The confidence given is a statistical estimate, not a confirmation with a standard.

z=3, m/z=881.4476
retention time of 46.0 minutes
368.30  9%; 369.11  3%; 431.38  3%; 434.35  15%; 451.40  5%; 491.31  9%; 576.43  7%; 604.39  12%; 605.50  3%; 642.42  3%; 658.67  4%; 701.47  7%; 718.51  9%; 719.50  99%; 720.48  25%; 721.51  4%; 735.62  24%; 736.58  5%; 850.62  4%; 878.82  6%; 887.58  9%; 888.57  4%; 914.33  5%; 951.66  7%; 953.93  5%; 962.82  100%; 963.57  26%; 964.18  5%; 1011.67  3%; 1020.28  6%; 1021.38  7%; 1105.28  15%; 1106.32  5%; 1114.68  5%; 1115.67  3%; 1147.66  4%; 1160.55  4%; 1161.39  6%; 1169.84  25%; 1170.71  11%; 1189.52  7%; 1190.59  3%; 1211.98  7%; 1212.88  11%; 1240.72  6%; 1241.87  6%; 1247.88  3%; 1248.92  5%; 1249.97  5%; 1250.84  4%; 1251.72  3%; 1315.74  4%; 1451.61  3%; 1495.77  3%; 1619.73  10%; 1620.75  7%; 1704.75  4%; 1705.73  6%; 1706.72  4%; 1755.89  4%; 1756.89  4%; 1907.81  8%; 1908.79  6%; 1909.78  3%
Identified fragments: y12(2+) (962.82) | b4 (719.50) | b4+i (720.48) | y3 (735.62) | y15(2+) (1105.28) | b1 (434.35) | b3 (604.39) | b6 (887.58) | y3(2+) (368.30) | y3-NH3 (718.51) | b2 (491.31) | b13 (1907.81) | a3 (576.43) | b4-H2O (701.47) | y5 (951.66) | b13+i (1908.79) | y13(2+) (1020.28) | y3+i (736.58) | y6 (1114.68) | y1 (451.40) | y11(2+) (914.33) | y10 (1755.89) | y10+i (1756.89) | b6+i (888.57) | y7-NH3 (1315.74) | b8 (1147.66) | y4 (850.62) | y8 (1495.77) | b3+i (605.50) | y6+i (1115.67)
Top hit: (itraq8)-EGIDPAPYYW(diox)YTDQRK(itraq8)
How sure: very likely
Chemical formula: C107[13C]14H176N28[15N]2O36
Backbone bonds with an ion: 12 of 15
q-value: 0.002
Order not shown by the fragments: P7-Y8, Y9-W10, Q14-R15

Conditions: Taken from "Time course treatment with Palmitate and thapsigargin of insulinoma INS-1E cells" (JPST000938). This sample is of Rattus rattus origin. The sample: material: INS-1E insulinoma cells; strain: INS-1E. The digest was prepared with trypsin. The mass spectrometer used was LTQ Orbitrap Velos, with CID as the fragmentation method. Low-resolution MS/MS; allow 0.5 m/z on fragment masses.